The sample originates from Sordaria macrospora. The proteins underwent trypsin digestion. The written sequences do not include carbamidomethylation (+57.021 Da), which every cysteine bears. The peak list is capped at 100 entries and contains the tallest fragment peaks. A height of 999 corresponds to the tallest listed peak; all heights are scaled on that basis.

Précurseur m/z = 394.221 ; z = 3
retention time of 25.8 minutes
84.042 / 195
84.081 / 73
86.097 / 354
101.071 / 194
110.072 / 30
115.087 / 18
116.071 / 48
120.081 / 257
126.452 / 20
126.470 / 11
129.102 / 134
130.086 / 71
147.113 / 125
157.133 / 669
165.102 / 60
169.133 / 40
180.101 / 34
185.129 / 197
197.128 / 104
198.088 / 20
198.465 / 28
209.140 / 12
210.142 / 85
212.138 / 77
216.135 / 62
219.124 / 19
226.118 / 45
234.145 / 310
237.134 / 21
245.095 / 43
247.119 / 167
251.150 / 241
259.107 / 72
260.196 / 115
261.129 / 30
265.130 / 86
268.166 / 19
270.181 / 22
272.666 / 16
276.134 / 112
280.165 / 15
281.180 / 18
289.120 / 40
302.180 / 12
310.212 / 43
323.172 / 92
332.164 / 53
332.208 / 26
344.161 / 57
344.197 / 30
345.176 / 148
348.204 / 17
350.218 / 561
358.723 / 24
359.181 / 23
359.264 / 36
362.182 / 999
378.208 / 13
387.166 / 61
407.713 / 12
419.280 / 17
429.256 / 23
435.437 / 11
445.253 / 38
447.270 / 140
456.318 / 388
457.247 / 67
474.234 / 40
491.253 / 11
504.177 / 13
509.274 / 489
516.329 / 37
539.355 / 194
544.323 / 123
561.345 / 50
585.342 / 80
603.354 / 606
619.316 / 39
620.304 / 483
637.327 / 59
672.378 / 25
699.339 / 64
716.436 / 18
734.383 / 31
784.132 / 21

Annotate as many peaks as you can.
84.081 -> immonium K-NH3; 86.097 -> immonium L/I; 101.071 -> immonium Q; 110.072 -> immonium H; 120.081 -> immonium F; 129.102 -> y(1)-H2O; 130.086 -> y(1)-NH3; 147.113 -> y(1); 216.135 -> y(2)-H2O; 234.145 -> y(2); 251.150 -> b(2); 272.666 -> b(5) 2+; 323.172 -> int. PPQ; 332.208 -> b(3)-H2O; 345.176 -> y(3)-NH3; 350.218 -> b(3); 359.181 -> y(6)-NH3 2+; 407.713 -> y(7)-NH3 2+; 419.280 -> a(4); 429.256 -> b(4)-H2O; 447.270 -> b(4); 457.247 -> y(8)-NH3 2+; 509.274 -> y(4); 516.329 -> a(5); 544.323 -> b(5); 619.316 -> y(5)-H2O; 620.304 -> y(5)-NH3; 637.327 -> y(5); 672.378 -> b(6); 734.383 -> y(6)

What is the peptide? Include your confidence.
1. LHVPPQFQSK, probability 99%

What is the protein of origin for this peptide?
Uncharacterized protein (SMACR_01267, A0A8S9A063), residues 557 to 566.